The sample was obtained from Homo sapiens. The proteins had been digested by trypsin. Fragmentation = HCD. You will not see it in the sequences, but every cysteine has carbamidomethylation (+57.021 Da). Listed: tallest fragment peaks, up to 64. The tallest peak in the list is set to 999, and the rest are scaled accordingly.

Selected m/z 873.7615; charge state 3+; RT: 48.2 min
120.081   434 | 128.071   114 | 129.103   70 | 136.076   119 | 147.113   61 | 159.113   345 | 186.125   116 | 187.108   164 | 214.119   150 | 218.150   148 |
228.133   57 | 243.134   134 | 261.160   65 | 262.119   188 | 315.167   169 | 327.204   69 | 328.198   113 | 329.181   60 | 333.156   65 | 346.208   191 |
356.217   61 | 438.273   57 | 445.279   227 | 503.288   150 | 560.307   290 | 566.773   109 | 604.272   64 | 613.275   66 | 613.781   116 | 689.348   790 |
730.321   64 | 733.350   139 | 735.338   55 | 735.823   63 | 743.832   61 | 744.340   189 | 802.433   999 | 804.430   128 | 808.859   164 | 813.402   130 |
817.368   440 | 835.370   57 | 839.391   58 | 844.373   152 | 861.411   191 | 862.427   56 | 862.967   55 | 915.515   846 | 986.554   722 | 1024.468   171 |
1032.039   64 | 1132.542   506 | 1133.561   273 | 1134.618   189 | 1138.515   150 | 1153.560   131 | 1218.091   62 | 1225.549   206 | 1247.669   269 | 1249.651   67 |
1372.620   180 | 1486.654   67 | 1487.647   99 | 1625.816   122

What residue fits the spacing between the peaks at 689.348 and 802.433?
The distance between the peaks is 113.085, which fits the residue mass of leucine or isoleucine (L/I), 113.084.

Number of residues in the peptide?
It contains 22 residues.

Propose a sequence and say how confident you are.
SVQMMRQYNSFNFALLEDVQAK
Chance of being right: 99%

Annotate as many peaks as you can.
immonium F at 120.08, y1-H2O at 129.10, immonium Y at 136.08, y1 at 147.11, a2 at 159.11, b2 at 187.11, y2 at 218.15, internal VQ at 228.13, internal LE at 243.13, internal FN at 262.12, b3 at 315.17, y3-H2O at 328.20, y3-NH3 at 329.18, internal NFA at 333.16, y3 at 346.21, internal LLE at 356.22, y4 at 445.28, y5 at 560.31, b10-H2O 2+ at 604.27, b10 2+ at 613.28, y6 at 689.35, b6 at 733.35, b12 2+ at 743.83, y7 at 802.43, b13-NH3 2+ at 808.86, b13 2+ at 817.37, b7-NH3 at 844.37, b7 at 861.41, y8 at 915.52, y9 at 986.55, b8 at 1024.47, b9 at 1138.52, b10 at 1225.55, y11 at 1247.67, b11 at 1372.62, b12 at 1486.65, b12 13C at 1487.65